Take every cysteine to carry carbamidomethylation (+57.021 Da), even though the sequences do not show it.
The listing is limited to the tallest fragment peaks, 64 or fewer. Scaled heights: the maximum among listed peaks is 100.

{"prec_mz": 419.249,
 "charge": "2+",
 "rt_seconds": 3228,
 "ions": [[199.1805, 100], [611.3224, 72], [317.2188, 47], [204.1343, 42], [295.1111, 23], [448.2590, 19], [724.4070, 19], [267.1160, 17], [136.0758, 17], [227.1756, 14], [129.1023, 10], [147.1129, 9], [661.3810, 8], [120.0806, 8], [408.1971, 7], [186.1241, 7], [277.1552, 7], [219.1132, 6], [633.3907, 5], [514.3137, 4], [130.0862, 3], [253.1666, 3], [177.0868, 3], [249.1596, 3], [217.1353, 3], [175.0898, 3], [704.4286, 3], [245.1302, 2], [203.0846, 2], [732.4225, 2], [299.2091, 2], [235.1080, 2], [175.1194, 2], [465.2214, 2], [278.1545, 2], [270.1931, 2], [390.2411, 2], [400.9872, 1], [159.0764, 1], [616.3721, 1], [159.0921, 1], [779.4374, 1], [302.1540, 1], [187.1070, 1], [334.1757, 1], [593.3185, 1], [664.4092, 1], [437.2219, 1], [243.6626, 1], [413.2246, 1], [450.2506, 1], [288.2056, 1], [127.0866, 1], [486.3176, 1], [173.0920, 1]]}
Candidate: LIYMLGK
Confidence: 99%
Modified residues: none; Chemical formula: C40H68N8O9S; Intensity explained: 85%; From protein: Complement component c3b, tandem duplicate 1 (LOC127354096, A0A8C4GSL5); Location: 1738-1744; Protein's organism: Dicentrarchus labrax; Stretches of unproven order: none
Ions assigned: y1-H2O (129.1023), y1-NH3 (130.0862), immonium Y (136.0758), y1 (147.1129), y2-H2O (186.1241), y2-NH3 (187.1070), a2 (199.1805), y2 (204.1343), int. ML-CO (217.1353), b2 (227.1756), int. ML (245.1302), int. IY-CO (249.1596), int. YM-CO (267.1160), int. IY (277.1552), int. YM (295.1111), y3-H2O (299.2091), int. MLG (302.1540), y3 (317.2188), b3 (390.2411), int. IYM (408.1971), y4 (448.2590), y5 (611.3224), y6 (724.4070)

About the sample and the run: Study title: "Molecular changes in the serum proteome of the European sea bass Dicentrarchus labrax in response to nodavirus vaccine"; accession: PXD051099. The specimen is from Dicentrarchus labrax. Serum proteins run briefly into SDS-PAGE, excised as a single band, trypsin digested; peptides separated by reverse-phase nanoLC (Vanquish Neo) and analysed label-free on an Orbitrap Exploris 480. The sample: material: blood serum. Digestion was done with trypsin. Mass spectrometer used: Orbitrap Exploris 480.